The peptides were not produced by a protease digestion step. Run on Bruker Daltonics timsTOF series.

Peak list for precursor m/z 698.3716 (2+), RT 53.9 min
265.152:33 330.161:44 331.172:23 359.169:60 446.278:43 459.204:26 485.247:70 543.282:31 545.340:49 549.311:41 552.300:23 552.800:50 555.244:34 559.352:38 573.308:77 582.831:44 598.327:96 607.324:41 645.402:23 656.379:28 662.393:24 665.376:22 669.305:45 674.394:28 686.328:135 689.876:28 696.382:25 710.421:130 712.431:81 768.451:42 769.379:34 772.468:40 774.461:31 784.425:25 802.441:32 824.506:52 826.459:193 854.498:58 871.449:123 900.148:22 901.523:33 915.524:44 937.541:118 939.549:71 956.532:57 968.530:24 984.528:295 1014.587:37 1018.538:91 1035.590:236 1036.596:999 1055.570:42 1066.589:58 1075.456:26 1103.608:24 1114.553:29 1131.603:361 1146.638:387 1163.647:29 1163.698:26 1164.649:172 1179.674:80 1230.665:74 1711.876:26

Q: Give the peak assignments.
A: y2 265.152; b3 330.161; internal KGIF 446.278; b4 459.204; b5-H2O 555.244; b11-NH3(2+) 607.324; b6-NH3 669.305; b6 686.328; p-NH3(2+) 689.876; y6 710.421; b8 871.449; y8 937.541; a9 956.532; b9 984.528; y9 1066.589; a10 1103.608; b10-NH3 1114.553; b10 1131.603; y10 1179.674; b11 1230.665

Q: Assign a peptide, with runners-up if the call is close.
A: SELENIKGIFVF 99%
Probable second peptide in the scan: MVQPINLIFRY (2+), giving b3 359.169; y3 485.247; y4 598.327; y8 1035.590; y9 1163.647